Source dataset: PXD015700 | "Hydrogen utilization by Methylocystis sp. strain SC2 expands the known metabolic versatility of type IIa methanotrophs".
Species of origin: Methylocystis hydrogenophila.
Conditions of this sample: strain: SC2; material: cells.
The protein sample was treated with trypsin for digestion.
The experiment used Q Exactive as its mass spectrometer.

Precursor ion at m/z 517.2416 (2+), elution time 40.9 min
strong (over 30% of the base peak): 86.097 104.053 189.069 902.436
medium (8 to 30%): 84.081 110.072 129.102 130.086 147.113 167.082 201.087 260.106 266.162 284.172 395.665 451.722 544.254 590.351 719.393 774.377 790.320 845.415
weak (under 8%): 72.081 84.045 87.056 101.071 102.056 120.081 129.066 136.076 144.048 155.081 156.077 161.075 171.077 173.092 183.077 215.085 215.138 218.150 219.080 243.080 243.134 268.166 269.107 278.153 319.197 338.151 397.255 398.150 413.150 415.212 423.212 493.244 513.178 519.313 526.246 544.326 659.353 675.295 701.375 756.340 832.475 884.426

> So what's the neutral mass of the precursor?
1032.469 Da, from (m/z − 1.00728) × 2.

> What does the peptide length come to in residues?
9 residues.

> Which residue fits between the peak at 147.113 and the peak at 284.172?
They sit 137.059 apart, and that matches histidine (H) (residue mass 137.059).

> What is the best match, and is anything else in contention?
MGADDFIHK
Probability correct: 99%

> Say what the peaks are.
y1 at 147.113 | y2 at 284.172 | y3 at 397.255 | y4 at 544.326 | y5 at 659.353 | y6 at 774.377 | y7 at 845.415 | y7²⁺ at 423.212 | y8 at 902.436 | y8²⁺ at 451.722 | b2 at 189.069 | b3 at 260.106 | y1-H2O at 129.102 | y1-NH3 at 130.086 | y2-H2O at 266.162 | y8-H2O at 884.426 | a2 at 161.075 | int GA-CO at 101.071 | int GA at 129.066 | imm K-NH3 at 84.081 | imm L/I at 86.097 | imm M at 104.053 | imm H at 110.072 | imm F at 120.081

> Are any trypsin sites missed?
No missed cleavages.